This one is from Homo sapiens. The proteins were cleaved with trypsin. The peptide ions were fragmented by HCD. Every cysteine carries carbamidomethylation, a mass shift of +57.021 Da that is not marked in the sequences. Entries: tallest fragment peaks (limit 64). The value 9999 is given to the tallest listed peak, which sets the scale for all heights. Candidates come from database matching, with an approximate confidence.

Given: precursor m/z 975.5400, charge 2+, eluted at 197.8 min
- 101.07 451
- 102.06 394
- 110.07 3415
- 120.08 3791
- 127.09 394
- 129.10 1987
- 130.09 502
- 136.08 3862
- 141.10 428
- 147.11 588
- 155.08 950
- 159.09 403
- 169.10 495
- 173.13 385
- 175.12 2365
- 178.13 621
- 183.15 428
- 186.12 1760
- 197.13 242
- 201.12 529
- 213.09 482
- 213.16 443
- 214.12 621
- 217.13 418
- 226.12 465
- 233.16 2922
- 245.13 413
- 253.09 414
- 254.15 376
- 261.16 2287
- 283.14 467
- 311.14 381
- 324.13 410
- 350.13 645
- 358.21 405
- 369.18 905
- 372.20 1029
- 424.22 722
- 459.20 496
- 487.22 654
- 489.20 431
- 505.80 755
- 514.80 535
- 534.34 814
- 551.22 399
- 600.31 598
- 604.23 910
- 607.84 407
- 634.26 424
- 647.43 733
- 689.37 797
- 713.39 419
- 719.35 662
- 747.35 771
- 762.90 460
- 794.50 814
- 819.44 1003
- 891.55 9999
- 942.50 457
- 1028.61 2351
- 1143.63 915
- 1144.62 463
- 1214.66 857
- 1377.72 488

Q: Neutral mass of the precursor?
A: It comes to 1949.065 Da, via (m/z − 1.00728) × 2.

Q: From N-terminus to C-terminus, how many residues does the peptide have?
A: 16 residues.

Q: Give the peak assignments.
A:
immonium H	110.07
immonium F	120.08
immonium Y	136.08
y1	175.12
int(LV)	213.16
int(PF-CO)	217.13
int(LF-CO)	233.16
int(PF)	245.13
int(DH)	253.09
int(LF)	261.16
int(FY-CO)	283.14
int(FY)	311.14
int(ADH)	324.13
int(YAD)	350.13
int(PFI)	358.21
int(LFY)	424.22
y8 2+	514.80
y4	534.34
y10 2+	607.84
y5	647.43
y11 2+	689.37
y12 2+	762.90
y6	794.50
y13 2+	819.44
y7	891.55
y8	1028.61
y9	1143.63
y10	1214.66
y11	1377.72

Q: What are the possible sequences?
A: SPKLFYADHPFIFLVR (near certain, 99%)

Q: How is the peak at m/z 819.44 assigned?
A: The ion y13 2+ gives the peak at m/z 819.44; it corresponds to the last 13 residues (LFYADHPFIFLVR), charge 2+.

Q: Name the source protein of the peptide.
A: Serpin H1 (SERPINH1, P50454), residues 378 to 393.

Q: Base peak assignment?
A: For m/z 891.55, the assignment is y7: the last 7 residues (PFIFLVR), charge 1+.

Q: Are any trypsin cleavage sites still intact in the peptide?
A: 1 missed: after K3.